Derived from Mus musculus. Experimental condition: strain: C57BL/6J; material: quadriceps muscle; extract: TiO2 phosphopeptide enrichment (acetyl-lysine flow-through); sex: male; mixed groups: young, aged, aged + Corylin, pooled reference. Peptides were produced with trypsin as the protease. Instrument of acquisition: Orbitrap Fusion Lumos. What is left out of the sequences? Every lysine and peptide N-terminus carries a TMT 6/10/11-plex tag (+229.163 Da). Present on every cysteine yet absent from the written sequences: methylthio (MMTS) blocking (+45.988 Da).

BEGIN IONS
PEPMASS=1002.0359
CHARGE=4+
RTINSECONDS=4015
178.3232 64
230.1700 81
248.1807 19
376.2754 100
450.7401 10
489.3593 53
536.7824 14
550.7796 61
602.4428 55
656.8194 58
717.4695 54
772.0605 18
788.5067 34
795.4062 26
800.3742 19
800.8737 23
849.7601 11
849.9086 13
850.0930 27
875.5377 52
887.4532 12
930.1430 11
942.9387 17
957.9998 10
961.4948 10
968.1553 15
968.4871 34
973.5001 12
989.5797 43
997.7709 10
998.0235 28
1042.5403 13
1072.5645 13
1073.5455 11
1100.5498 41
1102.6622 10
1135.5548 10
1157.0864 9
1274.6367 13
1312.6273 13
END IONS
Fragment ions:
376.2754: y1
489.3593: y2
602.4428: y3
717.4695: y4
788.5067: y5
875.5377: y6
989.5797: y7
1102.6622: y8
450.7401: b5++
1100.5498: b7
550.7796: b7++
1312.6273: b9
656.8194: b9++
800.3742: b12++
849.9086: b13++
942.9387: b15++
1157.0864: b17++
795.4062: b18+++
849.7601: b19+++
887.4532: b20+++
930.1430: b21+++
968.1553: b22+++
230.1700: cleaved tag
800.8737: b12++ 13C
850.0930: b19+++ 13C
968.4871: b22+++ 13C
Top hit: QREEQAEPDGTEVADKAAYLQNLNSADLLK as its M+1 isotope [strong]
Mods: only the fixed ones; Intensity explained: 78%; Bonds covered: 19 of 29; Protein's organism: Mus musculus; Measured neutral mass: 4004.114 Da (M+1 peak)